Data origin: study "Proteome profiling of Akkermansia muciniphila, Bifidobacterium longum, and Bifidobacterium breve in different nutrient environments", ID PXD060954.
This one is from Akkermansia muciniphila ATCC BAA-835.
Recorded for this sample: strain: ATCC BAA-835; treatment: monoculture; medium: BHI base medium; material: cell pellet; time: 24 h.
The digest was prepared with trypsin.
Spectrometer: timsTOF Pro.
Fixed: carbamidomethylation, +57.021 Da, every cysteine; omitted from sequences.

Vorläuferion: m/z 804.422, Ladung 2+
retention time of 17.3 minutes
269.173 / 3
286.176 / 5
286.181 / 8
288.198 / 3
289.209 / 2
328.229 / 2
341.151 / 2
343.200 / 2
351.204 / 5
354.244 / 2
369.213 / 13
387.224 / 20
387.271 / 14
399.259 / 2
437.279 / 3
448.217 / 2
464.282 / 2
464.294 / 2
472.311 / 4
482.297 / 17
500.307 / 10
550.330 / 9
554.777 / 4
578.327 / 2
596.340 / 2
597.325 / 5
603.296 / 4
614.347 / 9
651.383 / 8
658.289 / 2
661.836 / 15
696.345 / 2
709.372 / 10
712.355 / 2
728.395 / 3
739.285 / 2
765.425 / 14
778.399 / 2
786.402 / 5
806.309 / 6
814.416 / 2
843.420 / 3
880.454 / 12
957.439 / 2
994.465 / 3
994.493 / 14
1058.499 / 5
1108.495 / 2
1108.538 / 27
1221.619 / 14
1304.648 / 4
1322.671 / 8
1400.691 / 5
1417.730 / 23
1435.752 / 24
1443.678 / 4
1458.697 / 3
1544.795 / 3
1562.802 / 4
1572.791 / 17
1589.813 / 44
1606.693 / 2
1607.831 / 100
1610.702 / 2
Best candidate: TALTLNNDNTYVLR
Conf.: very strong, 99%
Mods: none
Calculated monoisotopic mass: 1606.8315 Da
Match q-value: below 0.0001
Source protein: Putative lipoprotein (Amuc_1432, B2UKY1)
Location: 61-74
Species: Akkermansia muciniphila
Measured neutral mass: 1606.829 Da
Fragment ions:
ion	m/z
b3	286.176
b4-H2O	369.213
b4	387.224
y3	387.271
int(ALTL)	399.259
a5	472.311
b5-H2O	482.297
b5	500.307
y4	550.330
y9++	554.777
b6-H2O	596.340
b6-NH3	597.325
b6	614.347
y5	651.383
y11++	661.836
y12-H2O++	709.372
b7	728.395
y6	765.425
b8	843.420
y7	880.454
y8	994.493
y9	1108.538
y10	1221.619
y11-H2O	1304.648
y11	1322.671
y12-H2O	1417.730
y12	1435.752
precursor	1607.831